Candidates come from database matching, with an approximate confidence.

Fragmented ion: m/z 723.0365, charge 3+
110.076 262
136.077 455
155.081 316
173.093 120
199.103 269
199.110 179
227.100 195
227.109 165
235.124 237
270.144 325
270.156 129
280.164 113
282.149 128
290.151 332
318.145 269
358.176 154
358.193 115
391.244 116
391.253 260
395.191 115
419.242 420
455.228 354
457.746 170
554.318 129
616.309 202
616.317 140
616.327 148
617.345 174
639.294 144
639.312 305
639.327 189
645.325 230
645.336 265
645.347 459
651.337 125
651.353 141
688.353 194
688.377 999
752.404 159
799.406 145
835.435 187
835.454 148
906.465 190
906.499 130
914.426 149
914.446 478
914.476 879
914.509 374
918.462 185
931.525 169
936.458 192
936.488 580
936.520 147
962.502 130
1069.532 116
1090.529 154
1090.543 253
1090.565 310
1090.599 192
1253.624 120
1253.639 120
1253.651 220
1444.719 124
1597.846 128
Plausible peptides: {"SPPPPYPVTPGYPEPALHPGP": "fairly confident"}
Modified residues: none; Chemical formula: C104H147N23O28; Calculated monoisotopic mass: 2166.0786 Da; Error: +4.2 ppm; Matched intensity: 48%; Bond coverage: 9 of 20; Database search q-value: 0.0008; Protein match: Phospholipid scramblase 3 (PLSCR3, Q9NRY6); Location: 13-33; Protein's organism: Homo sapiens; Neutral mass: 2166.088 Da; Residues the ladder does not order: S1-P3, P4-Y6, P7-V8, P10-G11, P13-E14, P15-H18, G20-P21
What each peak is: 688.377 = y7 | 914.476 = y9 | 936.488 = b9 | 136.077 = Y immonium | 419.242 = internal PALH | 455.228 = internal PPPY | 270.144 = y3 | 155.081 = y2-18 | 1090.565 = b11 | 639.312 = b6 | 318.145 = internal PGY | 645.336 = internal PEPALH | 616.309 = y12^2 | 835.435 = b8 | 918.462 = b9-18 | 457.746 = y9^2 | 358.176 = internal PPY | 799.406 = y8-18 | 651.353 = internal PPPYPV | 282.149 = b3 | 173.093 = y2 | 1253.624 = b12 | 395.191 = internal PEPA

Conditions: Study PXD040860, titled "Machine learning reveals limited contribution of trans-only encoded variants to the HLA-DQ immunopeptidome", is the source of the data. Species of origin: Homo sapiens. The sample: run type: fraction series; strain: IHW09043; material: HLA-homozygous B lymphoblastoid cells; medium: RPMI with 15% fetal bovine serum and sodium pyruvate; extract: HLA-DQ-bound peptides (SPVL3 antibody affinity eluate); fraction: RP-HPLC fraction 22. Sample preparation did not include digestion with a protease. Measurements were performed with TripleTOF 5600 as the instrument.